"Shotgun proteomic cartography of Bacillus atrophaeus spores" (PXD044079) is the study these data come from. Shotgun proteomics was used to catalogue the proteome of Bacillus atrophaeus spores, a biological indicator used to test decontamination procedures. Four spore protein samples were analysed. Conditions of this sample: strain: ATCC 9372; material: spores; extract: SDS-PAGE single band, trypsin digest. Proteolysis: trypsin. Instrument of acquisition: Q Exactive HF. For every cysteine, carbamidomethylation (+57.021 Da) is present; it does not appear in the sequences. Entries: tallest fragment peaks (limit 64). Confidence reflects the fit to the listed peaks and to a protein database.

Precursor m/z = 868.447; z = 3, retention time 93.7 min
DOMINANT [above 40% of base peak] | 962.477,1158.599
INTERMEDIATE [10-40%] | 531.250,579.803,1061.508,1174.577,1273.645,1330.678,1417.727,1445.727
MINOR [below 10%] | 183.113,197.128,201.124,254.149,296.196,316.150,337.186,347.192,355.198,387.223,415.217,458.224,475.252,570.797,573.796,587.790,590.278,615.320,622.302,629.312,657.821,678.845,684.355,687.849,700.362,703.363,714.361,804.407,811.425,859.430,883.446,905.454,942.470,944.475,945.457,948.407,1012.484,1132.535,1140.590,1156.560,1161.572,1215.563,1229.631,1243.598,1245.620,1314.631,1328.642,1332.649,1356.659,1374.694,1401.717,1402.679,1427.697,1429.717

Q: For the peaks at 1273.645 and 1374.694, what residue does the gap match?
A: The peaks are 101.049 apart, matching threonine (T) with residue mass 101.048.

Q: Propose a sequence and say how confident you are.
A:
#1 ISDVMTREELVTAPVGTTLDQAEK (confident, 99%)

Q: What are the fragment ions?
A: 347.192 y3, 475.252 y4, 590.278 y5, 703.363 y6, 804.407 y7, 905.454 y8, 962.477 y9, 1158.599 y11, 579.803 y11(2+), 1229.631 y12, 615.320 y12(2+), 1330.678 y13, 1245.620 y23(2+), 201.124 b2, 316.150 b3, 415.217 b4, 531.250 b9(2+), 1174.577 b10, 587.790 b10(2+), 1273.645 b11, 1374.694 b12, 687.849 b12(2+), 1445.727 b13, 458.224 y4-17, 944.475 y9-18, 945.457 y9-17, 1140.590 y11-18, 570.797 y11-18(2+), 183.113 b2-18, 1156.560 b10-18, 678.845 b12-18(2+), 714.361 b13-18(2+), 942.470 b18-17(2+), 387.223 a4, 1417.727 a13, 197.128 PV internal, 254.149 PVG internal, 355.198 PVGT internal

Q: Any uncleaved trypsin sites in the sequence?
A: n = 1; after R7.

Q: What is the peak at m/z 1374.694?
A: m/z 1374.694 represents b12, namely the first 12 residues (ISDVMTREELVT), charge 1+.

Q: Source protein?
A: Inosine-5'-monophosphate dehydrogenase (guaB, A0ABM5M3C1), residues 153 to 176.